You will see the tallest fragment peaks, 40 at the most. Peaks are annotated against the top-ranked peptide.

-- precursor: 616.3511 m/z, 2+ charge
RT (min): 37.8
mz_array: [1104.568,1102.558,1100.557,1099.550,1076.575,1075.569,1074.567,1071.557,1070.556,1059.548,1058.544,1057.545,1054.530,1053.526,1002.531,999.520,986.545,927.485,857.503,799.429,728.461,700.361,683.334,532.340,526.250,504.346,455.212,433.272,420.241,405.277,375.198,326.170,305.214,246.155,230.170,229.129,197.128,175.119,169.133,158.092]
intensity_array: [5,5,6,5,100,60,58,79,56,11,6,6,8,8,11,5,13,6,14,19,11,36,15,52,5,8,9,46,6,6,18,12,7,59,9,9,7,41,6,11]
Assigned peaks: 158.092 y1-NH3, 169.133 internal-VP-CO, 175.119 y1, 197.128 internal-VP, 229.129 y2-NH3, 246.155 y2, 305.214 cleaved tag, 326.170 internal-PVE, 375.198 y3, 405.277 a1, 433.272 b1, 455.212 internal-PVEE, 504.346 a2, 526.250 internal-PVEEA, 532.340 b2, 683.334 y6-NH3, 700.361 y6, 728.461 b4, 799.429 y7, 857.503 b5, 986.545 b6
Sequence: (+304.21)-QVPVEEAR [99%]
Precursor error: -1.3 ppm
Explained intensity: 47%
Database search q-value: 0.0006
Organism: Homo sapiens
Observed mass: 1230.688 Da
Residues the ladder does not order: P3-V4

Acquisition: The sample originates from Homo sapiens. The protein sample was treated with trypsin for digestion. Precursors were fragmented using HCD; instrument: Orbitrap Exploris 480.